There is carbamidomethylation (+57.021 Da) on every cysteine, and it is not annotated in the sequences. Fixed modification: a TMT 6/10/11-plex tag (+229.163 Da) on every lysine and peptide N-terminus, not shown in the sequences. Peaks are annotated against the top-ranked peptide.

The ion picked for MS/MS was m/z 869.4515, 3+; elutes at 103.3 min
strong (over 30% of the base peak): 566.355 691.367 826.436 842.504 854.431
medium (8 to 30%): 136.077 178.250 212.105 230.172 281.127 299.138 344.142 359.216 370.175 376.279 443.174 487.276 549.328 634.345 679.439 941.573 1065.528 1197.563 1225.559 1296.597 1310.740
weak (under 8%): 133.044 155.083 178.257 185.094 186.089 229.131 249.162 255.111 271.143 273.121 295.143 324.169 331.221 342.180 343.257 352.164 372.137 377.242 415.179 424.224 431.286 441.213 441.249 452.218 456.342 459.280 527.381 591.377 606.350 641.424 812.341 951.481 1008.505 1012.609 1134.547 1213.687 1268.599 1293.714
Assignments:
376.28: y1
566.36: y2
679.44: y3
842.50: y4
941.57: y5
1012.61: y6
1213.69: y8
1310.74: y9
359.22: b1
487.28: b2
634.35: b3
691.37: b4
854.43: b5
951.48: b6
1008.51: b7
1065.53: b8
1225.56: b9
1296.60: b10
549.33: y2-NH3
1293.71: y9-NH3
331.22: a1
459.28: a2
606.35: a3
826.44: a5
1197.56: a9
1268.60: a10
155.08: int(PG)
185.09: int(PS)
186.09: int(NA)
212.11: int(PGG)
255.11: int(SNA-H2O)
273.12: int(SNA)
281.13: int(PSN-H2O)
299.14: int(PSN)
370.18: int(APSN)
372.14: int(PGGC)
443.17: int(PGGCA)
133.04: imm C(cam)
136.08: imm Y
230.17: intact tag
Rank 1: EQFGYPGGCAPSNAVYLW(kyn)K
ID confidence: high, 90%
Also possible: n/a
Molecular formula: C114[13C]8H178N26[15N]2O33S | Precursor mass error: +11.0 ppm | Intensity explained: 85% | Cleavages seen: 17 of 18 | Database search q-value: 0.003 | Source protein: [methyl-Co(III) glycine betaine-specific corrinoid protein]--tetrahydrofolate methyltransferase (mtgA, Q24SP6) | Location: 215-233 | Organism: Desulfitobacterium hafniense | Observed mass: 2605.333 Da | Residues whose order the peaks leave open: S12-N13

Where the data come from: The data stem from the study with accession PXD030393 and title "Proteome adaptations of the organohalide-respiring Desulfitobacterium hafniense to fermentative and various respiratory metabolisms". Source organism: Desulfitobacterium hafniense DCB-2. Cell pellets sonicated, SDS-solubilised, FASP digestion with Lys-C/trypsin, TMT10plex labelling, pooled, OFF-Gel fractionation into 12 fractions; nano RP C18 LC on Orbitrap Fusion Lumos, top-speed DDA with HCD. The sample: strain: DCB-2; material: cells; extract: OFF-Gel peptide fraction; fraction: 06. Enzyme used for proteolysis: trypsin. The spectra come from Orbitrap Fusion Lumos, and fragmentation was by HCD.